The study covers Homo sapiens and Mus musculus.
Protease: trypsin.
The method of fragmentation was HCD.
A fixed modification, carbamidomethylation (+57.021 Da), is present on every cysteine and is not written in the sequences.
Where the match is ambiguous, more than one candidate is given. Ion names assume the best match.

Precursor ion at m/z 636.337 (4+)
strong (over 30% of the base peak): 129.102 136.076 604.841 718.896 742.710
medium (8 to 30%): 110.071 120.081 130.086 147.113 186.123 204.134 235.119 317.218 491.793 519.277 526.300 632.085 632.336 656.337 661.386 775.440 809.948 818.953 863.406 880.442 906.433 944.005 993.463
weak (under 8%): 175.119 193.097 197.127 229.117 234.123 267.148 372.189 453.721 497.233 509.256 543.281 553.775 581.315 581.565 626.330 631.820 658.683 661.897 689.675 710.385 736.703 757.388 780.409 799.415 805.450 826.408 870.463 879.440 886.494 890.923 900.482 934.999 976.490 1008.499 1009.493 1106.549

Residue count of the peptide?
The peptide is 23 residues long.

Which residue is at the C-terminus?
K (lysine).

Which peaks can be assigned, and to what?
147.113 y1 +K, 204.134 y2 +G, 317.218 y3 +L, 519.277 y5 +SD, 656.337 y6 +H, 372.189 y7^2 +S, 906.433 y8 +Y, 453.721 y8^2, 993.463 y9 +S, 497.233 y9^2, 1106.549 y10 +L, 553.775 y10^2, 491.793 b9^2, 604.841 b11^2 +PE, 661.386 b12^2 +L, 718.896 b13^2 +D, 775.440 b14^2 +L, 818.953 b15^2 +S, 900.482 b16^2 +Y, 944.005 b17^2 +S, 742.710 b20^3 +HSD, 780.409 b21^3 +L, 799.415 b22^3 +G, 129.102 y1-18, 130.086 y1-17, 186.123 y2-18, 710.385 b13-17^2, 809.948 b15-18^2, 934.999 b17-18^2, 632.085 parent-17^4, 229.117 internal-LD, 110.071 imm(H), 136.076 imm(Y), 632.336 parent-17^4 iso1

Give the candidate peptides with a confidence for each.
  RLLGLRGESPELDLSYSHSDLGK (confidence 0.99)